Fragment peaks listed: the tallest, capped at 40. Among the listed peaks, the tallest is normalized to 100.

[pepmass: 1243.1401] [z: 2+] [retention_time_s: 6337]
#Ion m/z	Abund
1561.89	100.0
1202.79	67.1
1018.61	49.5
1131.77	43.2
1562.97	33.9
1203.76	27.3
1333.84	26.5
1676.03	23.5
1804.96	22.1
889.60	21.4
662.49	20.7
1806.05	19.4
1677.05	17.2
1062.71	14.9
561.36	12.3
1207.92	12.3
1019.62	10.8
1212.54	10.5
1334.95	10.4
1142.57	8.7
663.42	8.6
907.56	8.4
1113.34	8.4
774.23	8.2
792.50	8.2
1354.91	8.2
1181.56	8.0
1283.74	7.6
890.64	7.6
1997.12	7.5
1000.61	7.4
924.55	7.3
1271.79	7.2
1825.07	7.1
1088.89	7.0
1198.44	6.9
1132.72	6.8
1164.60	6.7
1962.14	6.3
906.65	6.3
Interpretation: LFTYGVENPMMAIENLTATTLR (90%)
PTMs: none
Formula: C110H177N27O34S2
Stretches of unproven order: L1-F2, Y4-V6, P9-M10, N15-L16, A18-R22
Peak labels: y14 at 1561.89, y11 at 1202.79, y9 at 1018.61, y10 at 1131.77, y14 iso1 at 1562.97, y11 iso1 at 1203.76, y12 at 1333.84, y15 at 1676.03, y16 at 1804.96, y8 at 889.60, y6 at 662.49, y16 iso1 at 1806.05, y15 iso1 at 1677.05, y19(2+) at 1062.71, y5 at 561.36, y9 iso1 at 1019.62, y12 iso1 at 1334.95, b8-NH3 at 907.56, y20(2+) at 1113.34, b7-H2O at 792.50, b11 at 1283.74, y8 iso1 at 890.64, y9-H2O at 1000.61, b8 at 924.55, y10 iso1 at 1132.72, b8-H2O at 906.65

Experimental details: The sample: organism: Mus musculus gut microbiota; material: stool; treatment: 15N-labelled diet; mixture: labelled sample plus unlabelled day 0 reference. Digestion enzyme: trypsin. Acquisition details: instrument LTQ Orbitrap Elite, fragmentation CID. The fragment scans are low resolution (about ±0.5 m/z).